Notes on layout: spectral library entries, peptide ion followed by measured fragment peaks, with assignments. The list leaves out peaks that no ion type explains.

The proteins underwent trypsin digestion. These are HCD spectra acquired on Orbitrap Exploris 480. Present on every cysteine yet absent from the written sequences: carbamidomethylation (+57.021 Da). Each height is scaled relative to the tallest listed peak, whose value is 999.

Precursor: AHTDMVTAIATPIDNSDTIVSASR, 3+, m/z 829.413
110.071; 92 "immonium H"
173.092; 108 "internal-TA"
175.119; 105 "y1"
183.149; 336 "internal-PI-CO"
185.128; 52 "internal-AI"
209.103; 221 "b2"
211.144; 161 "internal-PI"
262.151; 59 "y2"
310.150; 66 "b3"
326.170; 172 "internal-PID"
333.188; 97 "y3"
357.212; 53 "internal-TAIA"
369.665; 140 "b7-H2O 2+"
378.670; 83 "b7 2+"
405.183; 402 "b8-H2O 2+"
414.190; 135 "b8 2+"
420.220; 293 "y4"
425.177; 78 "b4"
440.213; 83 "internal-PIDN"
470.729; 203 "b9 2+"
506.249; 65 "b10 2+"
506.748; 78 "b10 2+ isotope"
519.288; 288 "y5"
556.217; 109 "b5"
556.769; 55 "b11 2+"
632.370; 89 "y6"
642.272; 59 "internal-PIDNSD"
655.287; 220 "b6"
679.336; 129 "y13-NH3 2+"
687.845; 633 "y13 2+"
733.421; 197 "y7"
738.321; 111 "b7-H2O"
756.332; 199 "b7"
799.373; 55 "a8"
809.358; 377 "b8-H2O"
823.737; 58 "precursor-NH3 3+"
827.369; 922 "b8"
848.444; 209 "y8"
912.456; 69 "a9"
922.443; 77 "b9-H2O"
935.476; 219 "y9"
940.451; 510 "b9"
1011.489; 286 "b10"
1049.520; 317 "y10"
1094.525; 176 "b11-H2O"
1112.533; 177 "b11"
1147.526; 102 "y11-NH3"
1164.546; 664 "y11"
1277.626; 182 "y12"
1356.671; 59 "y13-H2O"
1357.669; 95 "y13-NH3"
1374.682; 999 "y13"
1475.738; 153 "y14"
1546.774; 87 "y15"
Estimated confidence: 99%

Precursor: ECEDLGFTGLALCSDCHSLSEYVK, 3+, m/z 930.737
110.071; 115 "immonium H"
120.081; 406 "immonium F"
129.102; 303 "y1-H2O"
130.086; 186 "y1-NH3"
133.042; 188 "immonium C(cam)"
136.076; 287 "immonium Y"
147.113; 283 "y1"
201.123; 113 "internal-SL"
242.150; 116 "internal-GLA"
246.181; 247 "y2"
262.086; 150 "a2"
272.070; 999 "b2-H2O"
272.160; 116 "internal-TGL"
290.080; 457 "b2"
401.111; 239 "b3-H2O"
405.107; 179 "internal-CED"
409.244; 226 "y3"
516.139; 762 "b4-H2O"
534.149; 171 "b4"
625.318; 194 "y5"
629.223; 137 "b5-H2O"
686.244; 138 "b6-H2O"
738.407; 115 "y6"
742.814; 139 "y12 2+"
799.349; 215 "y13 2+"
825.434; 181 "y7"
834.871; 244 "y14 2+"
919.922; 319 "y16 2+"
920.423; 407 "y16 2+ isotope"
962.488; 130 "y8"
970.449; 415 "y17 2+"
1063.987; 92 "y19-NH3 2+"
1072.491; 405 "y19 2+"
1122.523; 188 "y9"
1237.549; 184 "y10"
1324.582; 292 "y11"
1484.609; 453 "y12"
1597.690; 247 "y13"
1668.727; 241 "y14"
Estimated confidence: 99%